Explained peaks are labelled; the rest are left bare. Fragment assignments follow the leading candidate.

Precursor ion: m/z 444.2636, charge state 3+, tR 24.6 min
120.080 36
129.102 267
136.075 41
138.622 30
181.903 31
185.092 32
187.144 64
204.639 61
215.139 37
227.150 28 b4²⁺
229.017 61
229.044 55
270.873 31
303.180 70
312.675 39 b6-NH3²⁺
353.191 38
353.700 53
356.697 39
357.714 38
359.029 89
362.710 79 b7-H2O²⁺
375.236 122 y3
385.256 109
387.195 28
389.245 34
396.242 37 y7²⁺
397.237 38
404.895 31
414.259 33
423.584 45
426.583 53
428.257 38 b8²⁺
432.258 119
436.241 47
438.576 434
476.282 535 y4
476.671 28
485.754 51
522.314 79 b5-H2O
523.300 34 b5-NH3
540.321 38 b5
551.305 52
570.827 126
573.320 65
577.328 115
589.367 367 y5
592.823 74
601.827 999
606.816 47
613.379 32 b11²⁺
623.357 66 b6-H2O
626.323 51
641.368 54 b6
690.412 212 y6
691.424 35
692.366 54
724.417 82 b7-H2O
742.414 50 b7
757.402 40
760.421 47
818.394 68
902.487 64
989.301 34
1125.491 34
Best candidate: KRAPSTTLTLRS
Estimated confidence: 99%
Molecular formula: C56H103N19O18 | Theoretical neutral mass: 1329.7728 Da | Share of listed intensity explained: 32% | Cleavages seen: 7 of 11 | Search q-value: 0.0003 | Taxon: Homo sapiens | Observed mass: 1329.769 Da

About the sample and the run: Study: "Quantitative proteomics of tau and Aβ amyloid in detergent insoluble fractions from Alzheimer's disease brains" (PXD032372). Species of origin: Homo sapiens. Sample conditions: material: frontal cortex; clinical group: Alzheimer's disease. Peptides were produced with Lys-N as the protease. Instrument = Orbitrap Eclipse; fragmentation = HCD.